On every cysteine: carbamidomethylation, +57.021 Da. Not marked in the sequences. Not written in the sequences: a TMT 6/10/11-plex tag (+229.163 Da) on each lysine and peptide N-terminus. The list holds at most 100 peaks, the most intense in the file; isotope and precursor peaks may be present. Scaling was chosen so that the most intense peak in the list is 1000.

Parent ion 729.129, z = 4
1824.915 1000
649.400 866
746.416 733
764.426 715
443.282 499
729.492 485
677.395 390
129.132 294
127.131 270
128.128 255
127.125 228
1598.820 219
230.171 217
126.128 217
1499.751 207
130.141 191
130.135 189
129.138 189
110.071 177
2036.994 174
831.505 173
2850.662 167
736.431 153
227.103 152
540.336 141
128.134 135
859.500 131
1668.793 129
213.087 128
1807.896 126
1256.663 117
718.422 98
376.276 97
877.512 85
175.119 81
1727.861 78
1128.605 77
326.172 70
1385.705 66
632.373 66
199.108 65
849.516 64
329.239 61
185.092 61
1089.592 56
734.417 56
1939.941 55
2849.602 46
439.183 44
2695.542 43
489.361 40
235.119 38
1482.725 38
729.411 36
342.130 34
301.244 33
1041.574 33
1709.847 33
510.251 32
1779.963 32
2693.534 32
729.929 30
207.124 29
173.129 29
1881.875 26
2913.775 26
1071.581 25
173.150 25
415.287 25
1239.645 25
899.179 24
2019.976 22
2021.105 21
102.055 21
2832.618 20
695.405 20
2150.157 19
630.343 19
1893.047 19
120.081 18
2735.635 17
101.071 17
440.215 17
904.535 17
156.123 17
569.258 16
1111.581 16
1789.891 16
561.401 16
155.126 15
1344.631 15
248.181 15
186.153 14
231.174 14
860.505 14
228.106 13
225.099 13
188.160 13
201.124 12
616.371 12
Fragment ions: 175.12 = y1 | 510.25 = y4 | 1041.57 = y7 | 1128.61 = y8 | 1256.66 = y9 | 1385.71 = y10 | 1499.75 = y11 | 1598.82 = y12 | 1727.86 = y13 | 1824.92 = y14 | 1939.94 = y15 | 2036.99 = y16 | 329.24 = b1 | 443.28 = b2 | 540.34 = b3 | 677.40 = b4 | 764.43 = b5 | 877.51 = b6 | 1089.59 = b8 | 1111.58 = y8-NH3 | 1239.65 = y9-NH3 | 1482.73 = y11-NH3 | 1709.85 = y13-H2O | 1807.90 = y14-NH3 | 2019.98 = y16-NH3 | 746.42 = b5-H2O | 859.50 = b6-H2O | 1071.58 = b8-H2O | 301.24 = a1 | 415.29 = a2 | 649.40 = a4 | 736.43 = a5 | 849.52 = a6 | 173.13 = int. SL-CO | 185.09 = int. PD-CO | 199.11 = int. PE-CO | 201.12 = int. SL | 207.12 = int. PH-CO | 213.09 = int. PD | 225.10 = int. HS | 227.10 = int. PE | 235.12 = int. PH | 326.17 = int. LPD | 342.13 = int. DPE | 439.18 = int. PDPE | 440.22 = int. PEVN | 569.26 = int. PEVNE | 101.07 = imm Q | 102.06 = imm E | 110.07 = imm H | 120.08 = imm F | 230.17 = intact tag | 126.13 = reporter | 127.13 = reporter | 127.13 = reporter | 128.13 = reporter | 128.13 = reporter | 129.13 = reporter | 129.14 = reporter | 130.14 = reporter | 130.14 = reporter | 228.11 = int. PE+i | 231.17 = intact tag+i | 860.51 = b6-H2O+i
Peptide call: VNPHSLPDPEVNEQSSSKGMFR (very high)
Modified residues: only the fixed ones | Chemical formula: C120[13C]8H203N33[15N]2O40S | Calculated mass: 2912.4856 Da | Share of listed intensity explained: 83% | Protein: Ribonucleases P/MRP protein subunit POP1 (POP1, Q99575) | Residues: 61-82 | Residues the ladder does not order: S16-K18, G19-F21

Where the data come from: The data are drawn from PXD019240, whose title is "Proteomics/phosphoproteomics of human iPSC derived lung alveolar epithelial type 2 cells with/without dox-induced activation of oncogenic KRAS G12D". The sample material stems from Homo sapiens. The digestion used trypsin. For these measurements the instrument was Q Exactive HF-X. Fragments with a clear isotope pattern were recalculated as singly charged ions.